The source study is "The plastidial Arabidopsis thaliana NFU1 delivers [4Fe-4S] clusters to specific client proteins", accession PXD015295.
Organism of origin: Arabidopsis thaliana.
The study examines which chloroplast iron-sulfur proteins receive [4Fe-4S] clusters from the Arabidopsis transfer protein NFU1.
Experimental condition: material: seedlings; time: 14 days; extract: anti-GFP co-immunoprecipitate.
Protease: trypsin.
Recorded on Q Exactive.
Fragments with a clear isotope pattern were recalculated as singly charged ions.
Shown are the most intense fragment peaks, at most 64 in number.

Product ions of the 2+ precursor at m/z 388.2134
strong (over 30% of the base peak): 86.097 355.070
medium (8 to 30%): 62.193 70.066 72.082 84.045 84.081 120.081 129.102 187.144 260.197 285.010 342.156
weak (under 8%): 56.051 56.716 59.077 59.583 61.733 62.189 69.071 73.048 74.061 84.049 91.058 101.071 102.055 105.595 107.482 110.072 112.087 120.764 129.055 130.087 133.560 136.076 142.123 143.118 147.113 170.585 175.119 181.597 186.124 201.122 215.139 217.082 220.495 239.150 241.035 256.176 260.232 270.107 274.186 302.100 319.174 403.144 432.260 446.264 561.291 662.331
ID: ITDADLK
Confidence: moderate
Assigned peaks:
74.061,Imm-T
84.081,Imm-K-NH3
86.097,Imm-L/I
129.102,y1-H2O
130.087,y1-NH3
147.113,y1
187.144,a2
215.139,b2
260.197,y2
302.100,int DAD
403.144,int TDAD
446.264,y4
561.291,y5
662.331,y6